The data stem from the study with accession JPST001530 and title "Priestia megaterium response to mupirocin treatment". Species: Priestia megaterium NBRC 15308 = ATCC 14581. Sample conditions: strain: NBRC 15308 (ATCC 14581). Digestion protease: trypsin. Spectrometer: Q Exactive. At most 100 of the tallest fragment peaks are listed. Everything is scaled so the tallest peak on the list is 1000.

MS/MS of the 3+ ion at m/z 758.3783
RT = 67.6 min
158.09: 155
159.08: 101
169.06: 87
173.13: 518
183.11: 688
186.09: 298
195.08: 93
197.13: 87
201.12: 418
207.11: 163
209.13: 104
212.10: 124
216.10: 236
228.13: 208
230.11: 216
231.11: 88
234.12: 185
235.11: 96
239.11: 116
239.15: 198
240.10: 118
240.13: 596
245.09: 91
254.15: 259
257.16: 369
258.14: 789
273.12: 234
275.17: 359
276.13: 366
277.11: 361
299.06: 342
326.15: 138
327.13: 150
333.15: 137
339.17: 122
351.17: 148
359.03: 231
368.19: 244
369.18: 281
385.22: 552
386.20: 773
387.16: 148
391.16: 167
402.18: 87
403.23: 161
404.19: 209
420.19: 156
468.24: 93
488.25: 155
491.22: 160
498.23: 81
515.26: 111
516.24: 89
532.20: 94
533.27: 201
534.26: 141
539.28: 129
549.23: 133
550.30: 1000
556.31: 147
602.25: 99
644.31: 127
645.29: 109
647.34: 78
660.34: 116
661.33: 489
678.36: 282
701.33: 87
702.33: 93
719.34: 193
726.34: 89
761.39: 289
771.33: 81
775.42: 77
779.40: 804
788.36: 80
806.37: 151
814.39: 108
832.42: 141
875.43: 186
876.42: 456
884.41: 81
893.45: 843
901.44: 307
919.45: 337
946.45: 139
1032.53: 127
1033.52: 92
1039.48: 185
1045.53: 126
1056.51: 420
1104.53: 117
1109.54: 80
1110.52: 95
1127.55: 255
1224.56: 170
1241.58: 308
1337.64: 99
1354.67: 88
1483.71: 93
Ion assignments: {"int(AN-CO)": 158.09, "int(SA)": 159.08, "a2": 173.13, "b2-H2O": 183.11, "int(AN)": 186.09, "b2": 201.12, "int(AY-CO)": 207.11, "int(TQ-H2O)": 212.10, "int(NT)": 216.10, "int(IN)": 228.13, "int(TQ)": 230.11, "int(AY)": 235.11, "b3-H2O": 254.15, "y2-H2O": 257.16, "y2-NH3": 258.14, "int(SAN)": 273.12, "y2": 275.17, "int(QF)": 276.13, "int(ANF)": 333.15, "b4-H2O": 368.19, "b4-NH3": 369.18, "y3-H2O": 385.22, "b4": 386.20, "int(NFE)": 391.16, "y3": 403.23, "int(QFQ)": 404.19, "int(SANF)": 420.19, "int(NTQF)": 491.22, "b5-H2O": 515.26, "b5-NH3": 516.24, "b5": 533.27, "int(FEKE)": 534.26, "y4": 550.30, "b6-H2O": 644.31, "b6-NH3": 645.29, "y5-NH3": 661.33, "y5": 678.36, "y6-H2O": 761.39, "y6": 779.40, "y7-H2O": 875.43, "y7-NH3": 876.42, "y7": 893.45, "b8-H2O": 901.44, "b8": 919.45, "b9": 1032.53, "y8-NH3": 1039.48, "y8": 1056.51, "y9-H2O": 1109.54, "y9-NH3": 1110.52, "y9": 1127.55, "y10-NH3": 1224.56, "y10": 1241.58, "y11-NH3": 1337.64, "y11": 1354.67, "y12": 1483.71}
First choice: ISANFEKEINAYNTQFQQK (confidence 0.99)
Modified residues: none
Chemical formula: C101H153N27O33
Calculated mass: 2272.1124 Da
Precursor error: +0.3 ppm
Share of listed intensity explained: 72%
Cleavages seen: 14 of 18
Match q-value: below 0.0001
Protein match: LysM domain protein (BG04_5496, A0A0B6A9K9)
Taxon: Priestia megaterium
Order taken from the database: I1-S2, A3-N4, E6-K7, Q18-K19